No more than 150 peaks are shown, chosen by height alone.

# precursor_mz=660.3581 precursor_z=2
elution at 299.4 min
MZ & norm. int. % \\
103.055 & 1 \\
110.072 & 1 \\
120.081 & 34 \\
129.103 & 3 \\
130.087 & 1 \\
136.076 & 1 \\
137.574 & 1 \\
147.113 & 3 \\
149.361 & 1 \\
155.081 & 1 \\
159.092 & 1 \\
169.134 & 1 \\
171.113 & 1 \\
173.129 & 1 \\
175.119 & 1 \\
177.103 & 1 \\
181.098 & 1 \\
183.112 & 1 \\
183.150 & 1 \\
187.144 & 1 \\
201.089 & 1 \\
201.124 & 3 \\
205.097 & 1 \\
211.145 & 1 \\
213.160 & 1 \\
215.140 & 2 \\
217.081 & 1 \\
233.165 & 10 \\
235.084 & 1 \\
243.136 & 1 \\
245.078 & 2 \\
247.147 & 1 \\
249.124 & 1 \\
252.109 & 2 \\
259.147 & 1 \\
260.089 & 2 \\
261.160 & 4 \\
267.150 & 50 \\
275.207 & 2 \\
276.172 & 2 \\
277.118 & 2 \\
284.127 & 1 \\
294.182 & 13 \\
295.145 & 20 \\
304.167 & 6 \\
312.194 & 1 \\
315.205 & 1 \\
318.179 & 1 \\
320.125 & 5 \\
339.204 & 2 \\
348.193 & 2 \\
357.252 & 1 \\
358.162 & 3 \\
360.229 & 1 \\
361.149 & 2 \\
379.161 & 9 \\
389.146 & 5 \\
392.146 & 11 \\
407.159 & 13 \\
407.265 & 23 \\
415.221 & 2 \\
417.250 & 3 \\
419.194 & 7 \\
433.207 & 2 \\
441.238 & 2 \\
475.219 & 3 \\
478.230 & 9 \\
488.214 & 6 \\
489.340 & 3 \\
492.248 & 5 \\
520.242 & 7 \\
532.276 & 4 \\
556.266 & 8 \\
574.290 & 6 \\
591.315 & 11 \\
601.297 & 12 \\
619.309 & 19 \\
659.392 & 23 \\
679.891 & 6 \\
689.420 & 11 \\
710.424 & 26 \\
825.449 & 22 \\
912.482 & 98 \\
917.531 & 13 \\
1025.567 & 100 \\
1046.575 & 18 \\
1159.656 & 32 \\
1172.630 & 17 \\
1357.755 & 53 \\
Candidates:
1. FFLSDGFVLFK (very strong)
Modified residues: none; Molecular formula: C68H94N12O15; Theoretical neutral mass: 1318.6962 Da; Mass error: +4.2 ppm; Bond coverage: 8 of 10; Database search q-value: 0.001; Neutral mass: 1318.702 Da; Order taken from the database: G6-V8
Ions assigned: 147.11 y1, 294.18 y2, 407.27 y3, 710.42 y6, 825.45 y7, 912.48 y8, 1025.57 y9, 1172.63 y10, 295.15 b2, 129.10 y1-H2O, 130.09 y1-NH3, 276.17 y2-H2O, 267.15 a2, 173.13 int LS-CO, 177.10 int GF-CO, 183.11 int LS-H2O, 201.12 int LS, 205.10 int GF, 213.16 int VL, 260.09 int SDG, 304.17 int GFV, 320.13 int DGF, 348.19 int FLS, 360.23 int FVL, 407.16 int SDGF, 417.25 int GFVL, 419.19 int DGFV, 120.08 Imm-F
Likely also present: IFEDIPTLEDLAETLKK/3 at m/z 659.03, with 261.16 b2, 275.21 y2, 489.34 y4, 689.42 y6, 917.53 y8, 1046.58 y9, 1159.66 y10, 1357.76 y12

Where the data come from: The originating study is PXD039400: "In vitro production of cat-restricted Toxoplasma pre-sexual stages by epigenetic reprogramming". Species in the dataset: Homo sapiens and Toxoplasma gondii RH. Conditions of this sample: strain: RH AP2XII-1 mAID / AP2XI-2 mAID; material: infected human foreskin fibroblast cells; genotype: AP2XII-1 and AP2XI-2 conditional double knockdown (auxin-inducible degron); treatment: indole-3-acetic acid (AP2 depletion); time: 48 h; medium: DMEM with 10% fetal bovine serum. Enzymatic digestion was performed using trypsin. MS instrument: Q Exactive HF.